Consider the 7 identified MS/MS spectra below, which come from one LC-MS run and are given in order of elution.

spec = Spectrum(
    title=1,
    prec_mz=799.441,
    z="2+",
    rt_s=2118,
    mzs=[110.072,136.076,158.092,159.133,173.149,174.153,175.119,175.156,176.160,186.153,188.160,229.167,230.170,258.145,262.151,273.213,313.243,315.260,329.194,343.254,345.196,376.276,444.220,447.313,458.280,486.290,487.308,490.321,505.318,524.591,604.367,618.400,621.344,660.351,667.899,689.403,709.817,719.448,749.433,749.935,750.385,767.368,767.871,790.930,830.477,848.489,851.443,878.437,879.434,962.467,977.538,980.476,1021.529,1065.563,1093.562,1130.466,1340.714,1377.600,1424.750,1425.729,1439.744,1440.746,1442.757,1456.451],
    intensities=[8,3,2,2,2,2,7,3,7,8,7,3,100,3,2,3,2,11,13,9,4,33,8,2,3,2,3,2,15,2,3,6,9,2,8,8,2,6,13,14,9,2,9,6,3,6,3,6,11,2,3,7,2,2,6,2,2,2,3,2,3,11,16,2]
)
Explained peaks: 376.276 [y1], 505.318 [y2], 618.400 [y3], 719.448 [y4], 848.489 [y5], 977.538 [y6], 621.344 [b2], 750.385 [b3], 879.434 [b4], 980.476 [b5], 1093.562 [b6], 487.308 [y2-H2O], 830.477 [y5-H2O], 962.467 [b5-H2O], 1065.563 [a6], 790.930 [p-NH3^2], 136.076 [Y immonium], 230.170 [intact tag]
Plausible peptides:
1) (tmt)-YK(succ)EETIEK(tmt) | 90%
Molecular formula: C66[13C]8H118N12[15N]2O24 | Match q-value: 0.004 | Order not shown by the fragments: Y1-K2

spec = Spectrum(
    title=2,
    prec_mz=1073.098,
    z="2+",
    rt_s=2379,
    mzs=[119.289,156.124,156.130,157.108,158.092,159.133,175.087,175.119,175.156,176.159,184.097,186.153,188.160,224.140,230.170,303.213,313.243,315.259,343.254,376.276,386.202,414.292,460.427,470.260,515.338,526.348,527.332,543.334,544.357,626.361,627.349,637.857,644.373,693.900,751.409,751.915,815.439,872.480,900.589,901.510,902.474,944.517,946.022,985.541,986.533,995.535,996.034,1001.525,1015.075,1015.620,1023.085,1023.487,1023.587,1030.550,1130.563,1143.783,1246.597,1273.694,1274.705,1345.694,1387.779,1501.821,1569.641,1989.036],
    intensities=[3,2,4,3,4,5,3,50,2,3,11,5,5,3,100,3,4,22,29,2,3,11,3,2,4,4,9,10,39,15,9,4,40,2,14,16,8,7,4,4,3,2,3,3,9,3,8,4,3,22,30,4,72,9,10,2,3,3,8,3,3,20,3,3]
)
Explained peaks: 175.119 [y1], 644.373 [y4], 872.480 [y6], 1001.525 [y7], 1130.563 [y8], 343.254 [b1], 414.292 [b2], 543.334 [b3], 900.589 [b4], 1015.620 [b5], 1273.694 [b7], 693.900 [b8^2], 1501.821 [b9], 751.409 [b9^2], 815.439 [b10^2], 157.108 [y1-H2O], 158.092 [y1-NH3], 386.202 [y2-NH3], 626.361 [y4-H2O], 627.349 [y4-NH3], 315.259 [a1], 515.338 [a3], 470.260 [int. QLK(succ)], 230.170 [intact tag], 751.915 [b9^2 isotope]
Plausible peptides:
1) (tmt)-IAEK(tmt)DEEIDQLK(succ)R | 85%
Molecular formula: C87[13C]8H159N21[15N]2O32 | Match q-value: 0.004 | Order not shown by the fragments: L11-K12

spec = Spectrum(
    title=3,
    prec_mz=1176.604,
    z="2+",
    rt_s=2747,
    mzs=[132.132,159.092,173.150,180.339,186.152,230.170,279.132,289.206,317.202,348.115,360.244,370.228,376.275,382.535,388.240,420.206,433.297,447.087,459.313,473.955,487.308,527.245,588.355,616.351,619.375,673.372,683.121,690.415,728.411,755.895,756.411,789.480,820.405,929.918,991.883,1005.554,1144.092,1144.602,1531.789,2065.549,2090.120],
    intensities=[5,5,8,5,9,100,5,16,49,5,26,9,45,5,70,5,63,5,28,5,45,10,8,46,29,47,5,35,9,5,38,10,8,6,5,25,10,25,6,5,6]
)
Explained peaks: 376.275 [y1], 433.297 [y2], 619.375 [y3], 690.415 [y4], 789.480 [y5], 1005.554 [y7], 1531.789 [y12], 317.202 [b1], 388.240 [b2], 487.308 [b3], 616.351 [b4], 673.372 [b5], 820.405 [b6], 370.228 [b2-H2O], 756.411 [b6-CH4SO], 289.206 [a1], 360.244 [a2], 459.313 [a3], 588.355 [a4], 527.245 [int. PSNLD], 159.092 [W immonium], 230.170 [intact tag]
Plausible peptides:
1) (tmt)-SAVEGM(ox)PSNLDSEVAWGK(tmt) isolated at M+1 | 99%
Molecular formula: C96[13C]8H165N23[15N]2O34S | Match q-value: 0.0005 | Protein match: Dystrophin (Dmd, P11531) | Order not shown by the fragments: P7-D11, S12-E13

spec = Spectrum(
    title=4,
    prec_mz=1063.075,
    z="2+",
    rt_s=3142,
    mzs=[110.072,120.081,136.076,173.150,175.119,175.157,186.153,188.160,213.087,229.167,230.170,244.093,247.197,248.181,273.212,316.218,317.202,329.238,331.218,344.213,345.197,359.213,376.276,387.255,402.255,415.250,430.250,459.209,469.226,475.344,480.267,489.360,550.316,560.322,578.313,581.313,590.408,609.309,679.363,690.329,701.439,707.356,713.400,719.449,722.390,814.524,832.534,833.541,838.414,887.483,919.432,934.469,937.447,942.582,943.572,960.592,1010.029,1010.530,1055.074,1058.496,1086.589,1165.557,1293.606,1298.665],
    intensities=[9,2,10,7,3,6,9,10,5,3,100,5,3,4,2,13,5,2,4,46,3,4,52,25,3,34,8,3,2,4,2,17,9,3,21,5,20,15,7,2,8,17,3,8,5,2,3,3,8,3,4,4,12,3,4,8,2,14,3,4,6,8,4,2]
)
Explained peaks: 376.276 [y1], 489.360 [y2], 590.408 [y3], 719.449 [y4], 832.534 [y5], 960.592 [y6], 344.213 [b1], 415.250 [b2], 578.313 [b3], 707.356 [b4], 937.447 [b6], 1165.557 [b8], 1293.606 [b9], 701.439 [y4-H2O], 814.524 [y5-H2O], 942.582 [y6-H2O], 943.572 [y6-NH3], 690.329 [b4-NH3], 919.432 [b6-H2O], 316.218 [a1], 387.255 [a2], 550.316 [a3], 679.363 [a4], 244.093 [int. DQ], 459.209 [int. E(me)SLD], 136.076 [Y immonium], 230.170 [intact tag], 833.541 [y5 isotope]
Plausible peptides:
1) (tmt)-NAYEE(me)SLDQLETLK(tmt) | 90%
Molecular formula: C88[13C]8H155N19[15N]2O32 | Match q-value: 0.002 | Order not shown by the fragments: E5-S6, L7-D8

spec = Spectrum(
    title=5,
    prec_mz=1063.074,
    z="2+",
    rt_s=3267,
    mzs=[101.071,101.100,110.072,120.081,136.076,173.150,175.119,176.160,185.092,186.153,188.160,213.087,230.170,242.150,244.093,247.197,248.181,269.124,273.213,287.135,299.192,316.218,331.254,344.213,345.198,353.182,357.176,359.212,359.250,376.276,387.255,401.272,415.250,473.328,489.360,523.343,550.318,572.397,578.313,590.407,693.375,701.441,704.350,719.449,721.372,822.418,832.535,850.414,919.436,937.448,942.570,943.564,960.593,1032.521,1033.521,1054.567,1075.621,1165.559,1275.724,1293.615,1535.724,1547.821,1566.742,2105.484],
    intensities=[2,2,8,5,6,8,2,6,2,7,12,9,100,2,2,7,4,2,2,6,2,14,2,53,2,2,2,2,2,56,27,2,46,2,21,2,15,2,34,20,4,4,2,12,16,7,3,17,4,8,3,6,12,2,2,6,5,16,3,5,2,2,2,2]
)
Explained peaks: 376.276 [y1], 489.360 [y2], 590.407 [y3], 719.449 [y4], 832.535 [y5], 960.593 [y6], 1075.621 [y7], 1275.724 [y9], 344.213 [b1], 415.250 [b2], 578.313 [b3], 721.372 [b4], 850.414 [b5], 937.448 [b6], 1165.559 [b8], 1293.615 [b9], 359.250 [y1-NH3], 572.397 [y3-H2O], 701.441 [y4-H2O], 943.564 [y6-NH3], 704.350 [b4-NH3], 919.436 [b6-H2O], 1032.521 [b7-H2O], 316.218 [a1], 387.255 [a2], 550.318 [a3], 693.375 [a4], 822.418 [a5], 1054.567 [p-NH3^2], 242.150 [int. QL], 244.093 [int. DQ], 357.176 [int. LDQ], 101.071 [Q immonium], 136.076 [Y immonium], 230.170 [intact tag], 1033.521 [b7-H2O isotope]
Plausible peptides:
1) (tmt)-NAYE(me)ESLDQLETLK(tmt) | 90%
Molecular formula: C88[13C]8H155N19[15N]2O32 | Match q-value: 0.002 | Order not shown by the fragments: none

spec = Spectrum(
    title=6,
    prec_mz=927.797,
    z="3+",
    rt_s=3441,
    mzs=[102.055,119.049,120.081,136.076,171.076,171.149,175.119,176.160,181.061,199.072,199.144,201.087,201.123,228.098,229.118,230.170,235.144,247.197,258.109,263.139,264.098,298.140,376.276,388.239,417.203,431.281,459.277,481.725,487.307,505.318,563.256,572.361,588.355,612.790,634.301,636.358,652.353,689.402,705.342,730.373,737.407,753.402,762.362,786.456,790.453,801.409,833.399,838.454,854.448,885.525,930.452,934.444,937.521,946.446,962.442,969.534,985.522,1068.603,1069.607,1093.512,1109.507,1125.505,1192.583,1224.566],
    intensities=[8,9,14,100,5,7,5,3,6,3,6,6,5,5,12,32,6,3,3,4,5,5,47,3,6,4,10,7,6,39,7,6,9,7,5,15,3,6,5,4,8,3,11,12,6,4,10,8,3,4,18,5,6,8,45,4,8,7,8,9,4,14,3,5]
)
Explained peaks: 376.276 [y1], 505.318 [y2], 636.358 [y3], 737.407 [y4], 838.454 [y5], 985.522 [y6], 634.301 [b3], 705.342 [b4], 762.362 [b5], 833.399 [b6], 962.442 [b7], 1125.505 [b8], 1224.566 [b9], 487.307 [y2-H2O], 934.444 [a7], 171.149 [int. VV-CO], 199.144 [int. VV], 201.087 [int. EA], 201.123 [int. VE-CO], 229.118 [int. VE], 235.144 [int. YV-CO], 258.109 [int. GEA], 263.139 [int. YV], 102.055 [E immonium], 120.081 [F immonium], 136.076 [Y immonium], 230.170 [intact tag]
Plausible peptides:
1) (tmt)-W(diox)GEAGAEYVVESTGVFTTMEK(tmt) | 85%
Molecular formula: C118[13C]8H191N25[15N]2O41S | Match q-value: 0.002 | Order not shown by the fragments: W1-E3, V10-V15

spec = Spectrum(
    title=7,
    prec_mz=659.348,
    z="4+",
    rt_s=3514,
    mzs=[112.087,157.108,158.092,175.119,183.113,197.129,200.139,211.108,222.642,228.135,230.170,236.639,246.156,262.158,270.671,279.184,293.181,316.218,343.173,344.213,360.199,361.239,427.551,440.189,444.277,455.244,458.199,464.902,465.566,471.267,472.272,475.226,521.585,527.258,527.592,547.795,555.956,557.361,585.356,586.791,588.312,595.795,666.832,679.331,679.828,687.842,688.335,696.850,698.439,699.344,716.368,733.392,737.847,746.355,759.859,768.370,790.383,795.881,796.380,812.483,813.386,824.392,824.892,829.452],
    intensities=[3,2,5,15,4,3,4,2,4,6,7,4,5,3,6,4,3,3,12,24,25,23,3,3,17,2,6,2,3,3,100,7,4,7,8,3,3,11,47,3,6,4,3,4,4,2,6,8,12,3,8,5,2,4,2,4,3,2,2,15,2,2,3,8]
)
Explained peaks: 175.119 [y1], 246.156 [y2], 360.199 [y3], 475.226 [y4], 588.312 [y5], 716.368 [y6], 829.452 [y7], 344.213 [b1], 472.272 [b2], 585.356 [b3], 698.439 [b4], 812.483 [b5], 157.108 [y1-H2O], 158.092 [y1-NH3], 343.173 [y3-NH3], 458.199 [y4-NH3], 699.344 [y6-NH3], 795.881 [y14-H2O^2], 796.380 [y14-NH3^2], 455.244 [b2-NH3], 316.218 [a1], 444.277 [a2], 557.361 [a3], 200.139 [int. LN-CO], 228.135 [int. LN], 112.087 [R-NH3 immonium], 230.170 [intact tag]
Plausible peptides:
1) (tmt)-NQILNLTTDNANILLQIDNAR plus a calcium ion in place of two protons (+37.947 Da), site not determined | 90%
Protein match: Keratin, type I cytoskeletal 10 (KRT10, P13645)

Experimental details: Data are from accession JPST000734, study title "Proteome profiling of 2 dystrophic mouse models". Organism(s): Mus musculus. Sample details: strain: C57BL/6 background; material: tibialis anterior muscle; health: mixed: healthy and Duchenne muscular dystrophy models; time: 80 weeks of age; multiplexed genotypes: wild type, mdx, mdx52 (3 mice each); fraction: IEF fraction 26. Proteins were subjected to digestion with trypsin. How were the spectra acquired? On Q Exactive, using HCD.